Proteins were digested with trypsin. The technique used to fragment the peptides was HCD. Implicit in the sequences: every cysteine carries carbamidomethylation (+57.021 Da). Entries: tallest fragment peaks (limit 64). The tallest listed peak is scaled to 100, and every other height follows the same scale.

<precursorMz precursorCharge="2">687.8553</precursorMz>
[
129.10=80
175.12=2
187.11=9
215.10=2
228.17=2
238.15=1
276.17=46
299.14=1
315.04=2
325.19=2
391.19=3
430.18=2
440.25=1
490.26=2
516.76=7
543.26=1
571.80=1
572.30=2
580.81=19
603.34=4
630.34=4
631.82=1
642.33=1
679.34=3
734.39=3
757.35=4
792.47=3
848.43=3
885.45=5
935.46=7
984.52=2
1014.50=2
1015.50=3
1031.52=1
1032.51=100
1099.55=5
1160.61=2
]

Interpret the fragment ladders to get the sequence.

Neutral mass 1373.696 Da (precursor m/z 687.8553, 2+).

The y series goes from the C-terminus, and its starting value is water plus a proton (19.018):
y1 175.12: +156.10 = R
y2 276.17: +101.05 = T
y3 391.19: +115.02 = tentatively D
y4 490.26: +99.07 = V
y5 603.34: +113.08 = L/I
y6 734.39: +131.05 = M
y7 848.43: +114.04 = N
y8 935.46: +87.03 = S
y9 1032.51: +97.05 = P
y10 1160.61: +128.10 = K
MH+ exceeds the last y ion by 214.09, corresponding to maybe D + V; order not shown

Reading from the N-terminal end, the b series starts at a proton (1.007):
b2 215.10: +214.09 = maybe D + V; order not shown
b4 440.25: +225.15 = maybe K + P; order not shown
b 885.45: +445.20 = a gap, not read here
b 984.52: +99.07 = V
b 1099.55: +115.03 = tentatively D
Going from the last b ion to the whole peptide (MH+ minus water): 257.14 = maybe E + K, or R + T; order not shown

So far the sequence reads [214.09 Da]KPSNMLV[115.03 Da]TR, with masses in place of the unread parts. Mass does not tell L from I, so L stands for either.

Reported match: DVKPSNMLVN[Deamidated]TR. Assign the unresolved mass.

DV accounts for the 214.09 gap (calc. 214.095).
N[Deamidated] accounts for the 115.03 gap (calc. 115.027).
The whole peptide comes to 1373.697 Da, against 1373.696 measured.

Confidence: 99%
What each peak is:
175.12	y1
187.11	a2
215.10	b2
228.17	int VK
276.17	y2
299.14	int PSN
325.19	b3-H2O
391.19	y3
430.18	int PSNM
440.25	b4
490.26	y4
516.76	y9^2
543.26	int PSNML
571.80	y10-H2O^2
572.30	y10-NH3^2
580.81	y10^2
603.34	y5
630.34	y11^2
642.33	int PSNMLV
679.34	p-NH3^2
734.39	y6
848.43	y7
885.45	b8
935.46	y8
984.52	b9
1014.50	y9-H2O
1015.50	y9-NH3
1032.51	y9
1099.55	b10
1160.61	y10